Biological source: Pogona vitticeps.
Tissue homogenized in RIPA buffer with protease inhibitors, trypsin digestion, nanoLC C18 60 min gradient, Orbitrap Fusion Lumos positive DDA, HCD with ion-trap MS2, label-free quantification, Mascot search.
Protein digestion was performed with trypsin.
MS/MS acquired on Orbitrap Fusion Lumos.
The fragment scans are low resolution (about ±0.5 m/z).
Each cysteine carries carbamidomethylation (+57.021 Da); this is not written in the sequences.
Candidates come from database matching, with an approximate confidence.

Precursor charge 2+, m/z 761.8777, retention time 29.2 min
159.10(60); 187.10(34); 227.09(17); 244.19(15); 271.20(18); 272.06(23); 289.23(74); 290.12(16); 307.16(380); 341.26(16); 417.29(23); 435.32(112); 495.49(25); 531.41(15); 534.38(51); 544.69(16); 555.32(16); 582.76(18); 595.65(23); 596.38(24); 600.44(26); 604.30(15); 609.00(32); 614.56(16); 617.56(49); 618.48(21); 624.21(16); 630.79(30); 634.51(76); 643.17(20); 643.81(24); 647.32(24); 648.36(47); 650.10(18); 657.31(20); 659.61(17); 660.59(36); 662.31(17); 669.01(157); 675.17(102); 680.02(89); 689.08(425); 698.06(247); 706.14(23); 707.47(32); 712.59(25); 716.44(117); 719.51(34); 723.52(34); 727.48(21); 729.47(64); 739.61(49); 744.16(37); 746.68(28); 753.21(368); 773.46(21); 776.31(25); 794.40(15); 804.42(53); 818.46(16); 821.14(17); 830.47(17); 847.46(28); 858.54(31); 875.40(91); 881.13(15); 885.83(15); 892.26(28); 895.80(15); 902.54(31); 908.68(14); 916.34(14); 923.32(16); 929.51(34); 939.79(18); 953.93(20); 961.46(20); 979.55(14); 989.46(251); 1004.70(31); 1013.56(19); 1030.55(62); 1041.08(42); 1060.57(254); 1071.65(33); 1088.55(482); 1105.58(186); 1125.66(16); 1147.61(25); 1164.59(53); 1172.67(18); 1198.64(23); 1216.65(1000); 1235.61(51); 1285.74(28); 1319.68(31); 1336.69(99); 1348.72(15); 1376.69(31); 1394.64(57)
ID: SVTACREANVKCK
ID confidence: firm, 99%
Close rivals: n/a
Molecular formula: C60H107N21O21S2
Monoisotopic mass: 1521.7392 Da
Precursor mass error: +1.1 ppm
Bond coverage: 11 of 12
Order not fixed by the main ion series: S1-V2
Assigned peaks: 159.10 [a2], 187.10 [b2], 289.23 [y2-H2O], 307.16 [y2], 417.29 [y3-H2O], 435.32 [y3], 534.38 [y4], 647.32 [a6], 648.36 [y5], 669.01 [y11++], 675.17 [b6], 680.02 [b12-H2O++], 689.08 [b12++], 719.51 [y6], 753.21 [prec-H2O++], 804.42 [b7], 847.46 [a8], 858.54 [b8-NH3], 875.40 [b8], 961.46 [a9], 989.46 [b9], 1004.70 [y8], 1060.57 [a10], 1071.65 [b10-NH3], 1088.55 [b10], 1147.61 [y9-NH3], 1164.59 [y9], 1198.64 [b11-H2O], 1216.65 [b11], 1235.61 [y10], 1319.68 [y11-NH3], 1336.69 [y11], 1376.69 [b12]